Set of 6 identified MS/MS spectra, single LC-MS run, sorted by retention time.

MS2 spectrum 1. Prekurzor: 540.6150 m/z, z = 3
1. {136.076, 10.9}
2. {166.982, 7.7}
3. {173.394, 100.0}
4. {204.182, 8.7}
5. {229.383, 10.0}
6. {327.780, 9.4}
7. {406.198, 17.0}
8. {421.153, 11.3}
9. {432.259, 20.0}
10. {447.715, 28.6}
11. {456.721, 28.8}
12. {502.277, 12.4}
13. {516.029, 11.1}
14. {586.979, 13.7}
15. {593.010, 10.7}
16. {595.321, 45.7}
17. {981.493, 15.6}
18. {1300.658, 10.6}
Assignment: RPTFHGDTIYAVSR
Conf.: 90%
Runners-up: n/a
Calculated mass: 1618.8216 Da
Mass error: +1.0 ppm
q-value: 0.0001
Assignments: 136.076 = Y immonium | 406.198 = b7++ | 432.259 = y4+ | 447.715 = b8-H2O++ | 456.721 = b8++ | 502.277 = b4+ | 595.321 = y5+ | 981.493 = y9+

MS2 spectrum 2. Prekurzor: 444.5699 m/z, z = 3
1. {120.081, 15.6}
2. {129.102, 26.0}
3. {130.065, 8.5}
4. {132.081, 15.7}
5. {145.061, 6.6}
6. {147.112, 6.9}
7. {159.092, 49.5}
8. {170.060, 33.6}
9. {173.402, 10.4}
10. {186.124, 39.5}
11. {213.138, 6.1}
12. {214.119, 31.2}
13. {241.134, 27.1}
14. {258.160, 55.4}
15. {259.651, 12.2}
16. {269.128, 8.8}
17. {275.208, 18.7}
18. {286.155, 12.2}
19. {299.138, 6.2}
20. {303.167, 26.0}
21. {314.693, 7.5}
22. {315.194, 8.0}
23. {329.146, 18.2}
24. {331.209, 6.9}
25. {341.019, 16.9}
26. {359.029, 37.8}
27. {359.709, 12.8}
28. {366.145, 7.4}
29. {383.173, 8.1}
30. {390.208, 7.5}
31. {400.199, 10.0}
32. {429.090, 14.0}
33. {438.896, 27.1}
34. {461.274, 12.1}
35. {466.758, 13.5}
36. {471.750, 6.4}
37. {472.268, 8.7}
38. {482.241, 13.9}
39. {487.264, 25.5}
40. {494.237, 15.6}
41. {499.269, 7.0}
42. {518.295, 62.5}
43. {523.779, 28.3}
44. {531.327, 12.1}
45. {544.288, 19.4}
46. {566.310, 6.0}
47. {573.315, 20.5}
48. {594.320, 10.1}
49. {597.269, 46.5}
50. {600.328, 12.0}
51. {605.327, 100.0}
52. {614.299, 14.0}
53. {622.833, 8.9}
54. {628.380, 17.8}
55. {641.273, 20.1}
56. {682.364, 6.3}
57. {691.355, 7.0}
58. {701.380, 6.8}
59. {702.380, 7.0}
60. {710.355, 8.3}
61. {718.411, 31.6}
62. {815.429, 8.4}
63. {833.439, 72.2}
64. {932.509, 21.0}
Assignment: WVNVDLSGGEKK
Conf.: 99%
Runners-up: n/a
Calculated mass: 1330.6881 Da
Mass error: -0.2 ppm
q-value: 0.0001
Assignments: 129.102 = y1-H2O+ | 145.061 = SG internal | 147.112 = y1+ | 159.092 = W immonium | 186.124 = VN-CO internal | 214.119 = VN internal | 258.160 = a2+ | 259.651 = y5++ | 275.208 = y2+ | 286.155 = b2+ | 303.167 = y6++ | 329.146 = NVD internal | 359.709 = y7++ | 383.173 = b3-NH3+ | 400.199 = b3+ | 438.896 = p-NH3+++ | 461.274 = y4+ | 466.758 = y9++ | 482.241 = b4-NH3+ | 499.269 = b4+ | 518.295 = y5+ | 523.779 = y10++ | 573.315 = y11++ | 597.269 = b5-NH3+ | 605.327 = y6+ | 614.299 = b5+ | 701.380 = y7-NH3+ | 710.355 = b6-NH3+ | 718.411 = y7+ | 815.429 = y8-H2O+ | 833.439 = y8+ | 932.509 = y9+
Apparently also in the isolation window: HGIADM[Oxidation]FGPQSR/3 at m/z 444.54, with 390.208 = y3+ | 487.264 = y4+ | 494.237 = b5+ | 544.288 = y5+ | 641.273 = b6+ | 691.355 = y6+

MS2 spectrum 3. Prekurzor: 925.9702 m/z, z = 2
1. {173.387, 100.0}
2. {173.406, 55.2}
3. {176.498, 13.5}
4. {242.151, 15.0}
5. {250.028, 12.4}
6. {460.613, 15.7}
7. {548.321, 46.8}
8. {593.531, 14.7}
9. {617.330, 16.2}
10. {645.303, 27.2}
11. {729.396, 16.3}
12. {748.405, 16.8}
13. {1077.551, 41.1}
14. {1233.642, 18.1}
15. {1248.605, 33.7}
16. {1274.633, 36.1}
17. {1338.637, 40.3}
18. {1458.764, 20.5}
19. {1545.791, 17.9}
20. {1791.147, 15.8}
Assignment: LQSAINM[Oxidation]SELAEPYIR
Conf.: 90%
Runners-up: n/a
Calculated mass: 1849.9244 Da
Mass error: +0.8 ppm
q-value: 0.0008
Assignments: 242.151 = b2+ | 548.321 = y4+ | 748.405 = y6+ | 1077.551 = y9+ | 1338.637 = y11+ | 1458.764 = y13-CH4SO+ | 1545.791 = y14-CH4SO+

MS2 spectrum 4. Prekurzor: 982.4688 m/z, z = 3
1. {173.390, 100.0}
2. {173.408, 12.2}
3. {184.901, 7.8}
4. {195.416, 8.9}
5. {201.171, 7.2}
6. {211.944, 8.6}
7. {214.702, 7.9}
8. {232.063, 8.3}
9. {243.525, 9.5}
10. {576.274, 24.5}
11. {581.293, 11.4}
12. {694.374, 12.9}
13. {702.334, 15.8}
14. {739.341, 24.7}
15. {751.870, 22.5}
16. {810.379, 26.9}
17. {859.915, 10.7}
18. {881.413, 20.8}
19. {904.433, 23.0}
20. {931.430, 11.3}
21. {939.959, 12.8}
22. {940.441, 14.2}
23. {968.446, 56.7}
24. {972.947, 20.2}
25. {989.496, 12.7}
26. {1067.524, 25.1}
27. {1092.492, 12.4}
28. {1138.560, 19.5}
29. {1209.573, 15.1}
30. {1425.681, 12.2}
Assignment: NHMVVLPDADVETVSEAAVSAAYGSAGER
Conf.: 90%
Runners-up: n/a
Calculated mass: 2944.3873 Da
Mass error: -0.9 ppm
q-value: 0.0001
Assignments: 576.274 = y6+ | 581.293 = b5+ | 694.374 = b6+ | 702.334 = b13-H2O++ | 739.341 = y7+ | 751.870 = b14-H2O++ | 810.379 = y8+ | 859.915 = b16-H2O++ | 881.413 = y9+ | 904.433 = b17++ | 931.430 = b18-NH3++ | 939.959 = b18++ | 968.446 = y10+ | 989.496 = b19++ | 1067.524 = y11+ | 1092.492 = b10+ | 1138.560 = y12+ | 1209.573 = y13+ | 1425.681 = y15+

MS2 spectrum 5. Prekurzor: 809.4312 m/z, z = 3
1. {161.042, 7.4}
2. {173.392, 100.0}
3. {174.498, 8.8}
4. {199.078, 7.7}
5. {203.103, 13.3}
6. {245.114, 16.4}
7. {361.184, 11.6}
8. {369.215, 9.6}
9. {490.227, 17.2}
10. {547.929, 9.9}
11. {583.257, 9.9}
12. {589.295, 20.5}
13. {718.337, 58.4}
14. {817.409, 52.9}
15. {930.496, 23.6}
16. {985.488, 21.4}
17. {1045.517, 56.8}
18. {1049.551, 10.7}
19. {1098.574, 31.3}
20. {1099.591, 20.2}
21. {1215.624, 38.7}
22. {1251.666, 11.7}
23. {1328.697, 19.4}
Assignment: LTTAIGEAGGNILGIDLVEVEGER
Conf.: 90%
Runners-up: n/a
Calculated mass: 2425.2700 Da
Mass error: +0.7 ppm
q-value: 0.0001
Assignments: 203.103 = TT internal | 361.184 = y3+ | 369.215 = b4-H2O+ | 490.227 = y4+ | 589.295 = y5+ | 718.337 = y6+ | 817.409 = y7+ | 930.496 = y8+ | 985.488 = b11+ | 1045.517 = y9+ | 1098.574 = b12+ | 1215.624 = y11+ | 1251.666 = b14-NH3+ | 1328.697 = y12+

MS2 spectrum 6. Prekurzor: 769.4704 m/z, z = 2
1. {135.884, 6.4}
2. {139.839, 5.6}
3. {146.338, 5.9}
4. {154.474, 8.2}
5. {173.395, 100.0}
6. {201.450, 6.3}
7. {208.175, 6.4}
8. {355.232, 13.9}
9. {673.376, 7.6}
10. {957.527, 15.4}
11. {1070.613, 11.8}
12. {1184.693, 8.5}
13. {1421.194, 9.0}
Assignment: LLQLLGNLLDNAIK
Conf.: 90%
Runners-up: n/a
Calculated mass: 1536.9239 Da
Mass error: +1.5 ppm
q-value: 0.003
Assignments: 355.232 = b3+ | 673.376 = y6+ | 957.527 = y9+ | 1070.613 = y10+

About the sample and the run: The sample is from Ferrimicrobium acidiphilum DSM 19497. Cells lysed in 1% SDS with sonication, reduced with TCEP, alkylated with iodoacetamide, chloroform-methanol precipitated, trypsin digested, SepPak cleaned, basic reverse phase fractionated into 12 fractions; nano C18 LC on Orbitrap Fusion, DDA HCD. Sample details: run type: fraction series; strain: DSM 19497; material: cells; fraction: basic reverse phase fraction 11. Digestion of the proteins employed trypsin. Note that the data were acquired on Orbitrap Fusion with HCD fragmentation.